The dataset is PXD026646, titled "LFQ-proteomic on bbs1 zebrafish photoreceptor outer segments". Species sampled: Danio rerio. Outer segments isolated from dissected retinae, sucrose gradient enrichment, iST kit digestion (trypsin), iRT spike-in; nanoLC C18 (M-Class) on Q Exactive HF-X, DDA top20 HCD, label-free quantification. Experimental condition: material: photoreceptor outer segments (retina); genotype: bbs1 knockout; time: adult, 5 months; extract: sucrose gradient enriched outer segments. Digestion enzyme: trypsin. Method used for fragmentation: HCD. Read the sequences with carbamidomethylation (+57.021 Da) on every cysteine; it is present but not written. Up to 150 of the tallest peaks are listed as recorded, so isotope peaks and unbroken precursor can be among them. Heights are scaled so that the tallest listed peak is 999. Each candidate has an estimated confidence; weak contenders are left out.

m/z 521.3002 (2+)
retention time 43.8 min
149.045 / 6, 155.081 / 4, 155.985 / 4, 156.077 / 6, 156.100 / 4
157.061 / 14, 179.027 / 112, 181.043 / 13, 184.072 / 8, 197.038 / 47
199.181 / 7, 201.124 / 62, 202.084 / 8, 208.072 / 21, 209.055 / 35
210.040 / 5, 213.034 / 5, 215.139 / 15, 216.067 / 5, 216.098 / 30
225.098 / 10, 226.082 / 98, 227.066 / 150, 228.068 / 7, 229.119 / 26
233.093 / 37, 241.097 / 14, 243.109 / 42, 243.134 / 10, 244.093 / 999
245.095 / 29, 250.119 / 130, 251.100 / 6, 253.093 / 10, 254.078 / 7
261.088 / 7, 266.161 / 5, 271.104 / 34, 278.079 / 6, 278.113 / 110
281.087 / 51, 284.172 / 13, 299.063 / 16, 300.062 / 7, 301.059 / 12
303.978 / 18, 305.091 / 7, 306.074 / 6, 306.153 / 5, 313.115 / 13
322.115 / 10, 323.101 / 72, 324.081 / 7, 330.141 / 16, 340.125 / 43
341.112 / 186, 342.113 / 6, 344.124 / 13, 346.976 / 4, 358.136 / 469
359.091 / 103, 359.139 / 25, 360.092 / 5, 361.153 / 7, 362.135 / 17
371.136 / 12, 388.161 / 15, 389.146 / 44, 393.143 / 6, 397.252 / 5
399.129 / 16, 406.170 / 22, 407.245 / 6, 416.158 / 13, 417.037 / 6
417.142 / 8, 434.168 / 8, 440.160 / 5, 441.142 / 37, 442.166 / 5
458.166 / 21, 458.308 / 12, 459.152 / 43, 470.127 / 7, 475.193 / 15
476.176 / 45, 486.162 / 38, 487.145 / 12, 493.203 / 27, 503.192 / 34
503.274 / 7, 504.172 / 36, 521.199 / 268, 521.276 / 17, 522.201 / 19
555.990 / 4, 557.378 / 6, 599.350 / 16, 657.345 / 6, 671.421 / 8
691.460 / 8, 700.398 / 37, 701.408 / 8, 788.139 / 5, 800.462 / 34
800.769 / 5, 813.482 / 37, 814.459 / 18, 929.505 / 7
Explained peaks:
284.17	y2+ +HK
397.25	y3+ +I
599.35	y5+ +TT
700.40	y6+ +T
813.48	y7+ +L
407.25	y7++
229.12	b2+ +DI
266.16	y2-H2O+
201.12	a2+
Best match: DILTTTIHK - very likely
Modified residues: none
Elemental formula: C46H80N12O15
Theoretical neutral mass: 1040.5866 Da
Error: -0.7 ppm
Matched intensity: 5%
Bonds covered: 5 of 8
Source protein: Interphotoreceptor matrix proteoglycan 2 (impg2b, A0A8M3B5Q4)
Location: 996-1004
Protein's organism: Danio rerio
Measured neutral mass: 1040.586 Da
Stretches of unproven order: D1-I2, H8-K9
Probably mixed in: LEENVAIVR (2+), giving b2+ 243.13, y4+ 458.31, y5+ 557.38, y6+ 671.42, y7+ 800.46, y8+ 929.51